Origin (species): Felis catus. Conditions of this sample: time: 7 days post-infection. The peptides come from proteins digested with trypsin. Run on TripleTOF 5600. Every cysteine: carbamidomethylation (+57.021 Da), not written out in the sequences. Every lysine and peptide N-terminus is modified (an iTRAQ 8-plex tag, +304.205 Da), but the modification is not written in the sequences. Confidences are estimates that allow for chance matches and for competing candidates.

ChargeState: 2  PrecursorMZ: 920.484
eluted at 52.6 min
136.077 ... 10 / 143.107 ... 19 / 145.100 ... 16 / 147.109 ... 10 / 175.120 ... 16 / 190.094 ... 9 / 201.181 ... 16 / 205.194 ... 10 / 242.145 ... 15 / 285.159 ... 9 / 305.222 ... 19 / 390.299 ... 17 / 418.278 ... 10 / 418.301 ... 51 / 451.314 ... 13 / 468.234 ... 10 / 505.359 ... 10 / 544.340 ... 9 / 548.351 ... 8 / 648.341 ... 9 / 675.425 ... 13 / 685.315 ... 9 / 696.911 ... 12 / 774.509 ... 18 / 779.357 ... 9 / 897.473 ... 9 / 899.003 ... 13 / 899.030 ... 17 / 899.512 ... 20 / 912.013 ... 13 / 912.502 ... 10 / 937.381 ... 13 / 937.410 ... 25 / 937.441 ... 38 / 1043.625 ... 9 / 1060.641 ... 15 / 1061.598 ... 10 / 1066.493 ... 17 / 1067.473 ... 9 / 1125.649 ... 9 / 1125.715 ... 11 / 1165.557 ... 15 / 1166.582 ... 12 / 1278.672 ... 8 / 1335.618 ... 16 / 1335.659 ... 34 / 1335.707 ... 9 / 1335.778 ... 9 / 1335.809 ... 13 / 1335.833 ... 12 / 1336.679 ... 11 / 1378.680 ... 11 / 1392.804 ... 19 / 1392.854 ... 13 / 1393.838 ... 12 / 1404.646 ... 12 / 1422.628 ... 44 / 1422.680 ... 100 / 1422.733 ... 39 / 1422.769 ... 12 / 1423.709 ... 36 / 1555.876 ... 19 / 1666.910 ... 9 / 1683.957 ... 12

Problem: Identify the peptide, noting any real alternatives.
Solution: ISGLVEGTMYYFR (99%)

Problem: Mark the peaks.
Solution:
136.077 → Y immonium
175.120 → y1
390.299 → a1
418.301 → b1
468.234 → y3-NH3
544.340 → b3-H2O
675.425 → b4
774.509 → b5
779.357 → y5
937.410 → y7
1043.625 → b8-H2O
1061.598 → b8
1066.493 → y8
1165.557 → y9
1335.659 → y11
1404.646 → y12-H2O
1422.680 → y12